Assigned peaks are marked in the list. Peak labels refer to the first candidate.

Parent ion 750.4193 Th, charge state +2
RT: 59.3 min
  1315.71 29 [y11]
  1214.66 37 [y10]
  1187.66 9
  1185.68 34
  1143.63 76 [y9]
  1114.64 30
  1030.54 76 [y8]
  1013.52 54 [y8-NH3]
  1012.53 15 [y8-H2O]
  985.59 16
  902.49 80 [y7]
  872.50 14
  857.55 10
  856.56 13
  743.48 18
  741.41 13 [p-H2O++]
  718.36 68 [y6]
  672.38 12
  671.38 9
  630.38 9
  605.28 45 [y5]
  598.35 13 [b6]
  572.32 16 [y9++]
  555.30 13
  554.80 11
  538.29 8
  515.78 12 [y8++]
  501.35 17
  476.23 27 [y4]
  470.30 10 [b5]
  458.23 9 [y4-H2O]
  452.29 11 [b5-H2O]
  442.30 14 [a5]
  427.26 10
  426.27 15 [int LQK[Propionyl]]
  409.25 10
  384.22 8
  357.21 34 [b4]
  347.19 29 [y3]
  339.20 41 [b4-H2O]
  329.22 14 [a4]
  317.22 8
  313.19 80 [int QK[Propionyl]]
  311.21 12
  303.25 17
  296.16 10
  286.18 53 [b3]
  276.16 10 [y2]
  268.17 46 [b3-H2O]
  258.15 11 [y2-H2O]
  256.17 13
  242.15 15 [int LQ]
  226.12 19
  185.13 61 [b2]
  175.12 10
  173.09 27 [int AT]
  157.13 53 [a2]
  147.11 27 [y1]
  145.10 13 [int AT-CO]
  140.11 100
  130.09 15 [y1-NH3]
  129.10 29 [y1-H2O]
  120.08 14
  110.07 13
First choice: LATALQK[Propionyl]LEEAEK
Confidence in the match: probable, 90%
Other contenders: none close
Mods: propionylation on K7
Monoisotopic mass: 1498.8243 Da
Mass error: -0.2 ppm
Explained intensity: 72%
Backbone bonds with an ion: 11 of 12
Order not fixed by the main ion series: L1-A2

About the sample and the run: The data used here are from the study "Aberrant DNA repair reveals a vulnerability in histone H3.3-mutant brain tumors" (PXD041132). Species of origin: Homo sapiens. Sample conditions: strain: U2OS; material: cells (histone gel bands from total extract). The proteins had been digested by trypsin. Fragmentation was carried out by HCD, with Q Exactive HF as the instrument.